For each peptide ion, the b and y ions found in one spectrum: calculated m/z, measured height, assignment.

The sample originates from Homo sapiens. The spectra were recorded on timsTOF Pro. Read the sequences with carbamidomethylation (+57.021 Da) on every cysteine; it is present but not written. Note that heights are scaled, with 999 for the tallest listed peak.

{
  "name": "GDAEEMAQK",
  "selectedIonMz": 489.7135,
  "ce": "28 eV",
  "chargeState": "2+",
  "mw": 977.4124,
  "data": [[244.093,160,"b3"],[275.171,399,"y2"],[346.208,246,"y3"],[477.249,461,"y4"],[502.178,337,"b5"],[606.292,999,"y5"],[633.218,330,"b6"],[704.256,295,"b7"],[735.334,409,"y6"],[806.371,229,"y7"]]
}

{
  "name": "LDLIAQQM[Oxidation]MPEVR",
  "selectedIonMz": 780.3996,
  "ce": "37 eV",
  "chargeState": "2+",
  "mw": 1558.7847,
  "data": [[274.187,754,"y2"],[342.202,999,"b3"],[455.286,452,"b4"],[500.283,346,"y4"],[631.323,57,"y5"],[778.359,396,"y6"],[906.417,390,"y7"],[1034.476,408,"y8"],[1060.517,320,"b9"],[1105.513,528,"y9"],[1218.597,465,"y10"]]
}

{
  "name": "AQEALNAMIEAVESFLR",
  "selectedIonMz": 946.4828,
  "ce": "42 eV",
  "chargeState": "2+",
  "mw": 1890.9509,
  "data": [[329.146,372,"b3"],[400.183,999,"b4"],[513.267,585,"b5"],[522.303,508,"y4"],[627.310,520,"b6"],[698.347,349,"b7"],[750.414,438,"y6"],[821.452,372,"y7"],[950.494,544,"y8"],[1071.514,307,"b10"],[1194.619,77,"y10"],[1265.656,124,"y11"]]
}

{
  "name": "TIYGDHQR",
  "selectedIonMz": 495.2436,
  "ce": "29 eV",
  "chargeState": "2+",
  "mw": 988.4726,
  "data": [[440.236,539,"y3"],[555.263,999,"y4"],[612.285,853,"y5"],[775.348,847,"y6"],[888.432,253,"y7"]]
}

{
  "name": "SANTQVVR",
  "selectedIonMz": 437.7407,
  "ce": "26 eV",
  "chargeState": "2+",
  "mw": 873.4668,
  "data": [[274.187,853,"y2"],[373.256,999,"y3"],[374.167,658,"b4"],[501.314,901,"y4"],[601.294,458,"b6"],[602.362,892,"y5"],[700.362,434,"b7"],[716.405,614,"y6"],[787.442,482,"y7"]]
}

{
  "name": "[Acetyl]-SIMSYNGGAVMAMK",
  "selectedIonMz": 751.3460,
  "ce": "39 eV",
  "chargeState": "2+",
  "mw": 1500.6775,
  "data": [[243.134,849,"b2"],[349.190,693,"y3"],[374.174,625,"b3"],[461.206,802,"b4"],[480.231,408,"y4"],[579.299,374,"y5"],[764.379,781,"y8"],[852.356,353,"b8"],[878.422,816,"y9"],[923.393,517,"b9"],[1041.486,550,"y10"],[1128.518,999,"y11"],[1259.558,435,"y12"]]
}

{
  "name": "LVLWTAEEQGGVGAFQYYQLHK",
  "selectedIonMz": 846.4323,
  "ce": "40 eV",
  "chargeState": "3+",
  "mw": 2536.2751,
  "data": [[326.244,999,"b3"],[397.256,346,"y3"],[512.323,257,"b4"],[525.314,350,"y4"],[563.788,431,"y8++"],[627.817,225,"y10++"],[688.378,677,"y5"],[705.862,537,"y12++"],[734.373,268,"y13++"],[813.451,369,"b7"],[851.441,369,"y6"],[927.444,428,"y16++"],[962.963,303,"y17++"],[979.500,311,"y7"],[1013.487,715,"y18++"],[1106.526,486,"y19++"],[1126.568,136,"y8"],[1127.573,109,"b10"],[1163.069,260,"y20++"],[1197.605,202,"y9"],[1254.627,175,"y10"],[1353.695,163,"y11"],[1410.716,276,"y12"],[1411.722,187,"b14"],[1595.797,144,"y14"]]
}

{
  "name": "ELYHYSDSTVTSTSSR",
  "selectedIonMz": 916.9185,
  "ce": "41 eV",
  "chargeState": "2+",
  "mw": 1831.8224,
  "data": [[243.134,609,"b2"],[349.183,704,"y3"],[450.231,457,"y4"],[537.263,999,"y5"],[543.256,485,"b4"],[638.310,514,"y6"],[706.320,828,"b5"],[737.379,666,"y7"],[793.352,714,"b6"],[838.427,676,"y8"],[908.378,495,"b7"],[925.458,771,"y9"],[1040.485,628,"y10"],[1096.458,875,"b9"],[1127.517,438,"y11"],[1290.581,200,"y12"]]
}

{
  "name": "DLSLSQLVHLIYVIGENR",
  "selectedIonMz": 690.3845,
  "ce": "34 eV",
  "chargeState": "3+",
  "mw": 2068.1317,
  "data": [[475.226,718,"y4"],[588.310,503,"y5"],[607.338,630,"y10++"],[687.378,583,"y6"],[713.414,965,"y12++"],[777.444,597,"y13++"],[820.960,999,"y14++"],[850.442,684,"y7"],[921.018,570,"y16++"],[963.526,349,"y8"],[1106.620,550,"b10"],[1213.669,537,"y10"],[1382.768,148,"b12"],[1481.836,429,"b13"]]
}